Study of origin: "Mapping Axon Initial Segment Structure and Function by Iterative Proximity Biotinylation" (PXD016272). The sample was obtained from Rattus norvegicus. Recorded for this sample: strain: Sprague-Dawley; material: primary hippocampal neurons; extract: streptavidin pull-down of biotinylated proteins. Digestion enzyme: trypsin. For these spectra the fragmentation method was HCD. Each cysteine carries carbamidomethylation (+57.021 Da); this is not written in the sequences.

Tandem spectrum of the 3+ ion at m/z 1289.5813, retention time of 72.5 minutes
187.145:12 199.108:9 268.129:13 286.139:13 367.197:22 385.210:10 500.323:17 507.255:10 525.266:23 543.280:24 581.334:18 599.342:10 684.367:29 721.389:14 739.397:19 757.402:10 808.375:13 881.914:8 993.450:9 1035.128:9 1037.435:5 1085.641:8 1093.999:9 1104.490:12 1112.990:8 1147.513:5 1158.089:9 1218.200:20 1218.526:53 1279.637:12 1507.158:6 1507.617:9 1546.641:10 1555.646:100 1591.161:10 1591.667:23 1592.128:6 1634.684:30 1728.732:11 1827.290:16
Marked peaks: 500.323: y5 | 808.375: y16++ | 881.914: y17++ | 1507.158: y29++ | 1555.646: y30++ | 1591.161: y31++ | 1634.684: y32++ | 1218.200: y36+++ | 599.342: b6 | 757.402: b8 | 1546.641: y30-H2O++ | 581.334: b6-H2O | 739.397: b8-H2O | 187.145: a2 | 199.108: int. PT | 268.129: int. PTS-H2O | 286.139: int. PTS | 385.210: int. PTSV | 543.280: int. PTSVSA | 1218.526: y36+++ M+1 | 1591.667: y31++ M+1
Candidate: TLPTSVSAPPSAEDESAFSDDFPSGLDGESEEDGAKPK (60%)
Precursor neutral mass: 3865.722 Da